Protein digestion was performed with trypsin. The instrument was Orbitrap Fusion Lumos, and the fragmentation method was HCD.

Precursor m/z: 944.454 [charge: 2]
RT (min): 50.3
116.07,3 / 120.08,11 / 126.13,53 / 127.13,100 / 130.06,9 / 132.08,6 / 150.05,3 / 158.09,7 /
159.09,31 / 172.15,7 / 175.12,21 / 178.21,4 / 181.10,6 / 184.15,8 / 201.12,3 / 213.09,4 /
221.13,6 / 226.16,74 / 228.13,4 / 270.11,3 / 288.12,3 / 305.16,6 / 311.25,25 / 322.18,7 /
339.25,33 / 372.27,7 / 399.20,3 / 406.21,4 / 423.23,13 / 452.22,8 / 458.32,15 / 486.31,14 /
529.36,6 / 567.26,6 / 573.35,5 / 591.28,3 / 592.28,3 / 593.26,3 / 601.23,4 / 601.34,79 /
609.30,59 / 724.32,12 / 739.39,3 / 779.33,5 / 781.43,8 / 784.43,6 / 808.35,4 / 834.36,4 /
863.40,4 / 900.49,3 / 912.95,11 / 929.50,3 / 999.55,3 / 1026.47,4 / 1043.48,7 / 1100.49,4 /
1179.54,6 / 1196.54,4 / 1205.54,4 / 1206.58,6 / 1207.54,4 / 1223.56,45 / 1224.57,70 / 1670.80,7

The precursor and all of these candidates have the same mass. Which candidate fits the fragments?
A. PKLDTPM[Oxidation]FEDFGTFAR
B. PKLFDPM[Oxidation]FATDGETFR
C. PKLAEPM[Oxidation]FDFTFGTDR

Final answer: B, PKLFDPM[Oxidation]FATDGETFR. Matched ions (b and y): 1 for A, 8 for B and 1 for C.

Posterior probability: 0.98
Fragment assignments:
- y1, 175.12
- y2, 322.18
- y3, 423.23
- y5, 609.30
- y6, 724.32
- y9, 1043.48
- b4, 486.31
- b5, 601.34
- y1-NH3, 158.09
- y2-NH3, 305.16
- y3-NH3, 406.21
- y5-H2O, 591.28
- y5-NH3, 592.28
- y7-NH3, 808.35
- y9-NH3, 1026.47
- y11-CH4SO, 1223.56
- b7-CH4SO, 781.43
- int(ATD-H2O), 270.11
- int(ATD), 288.12
- Imm-F, 120.08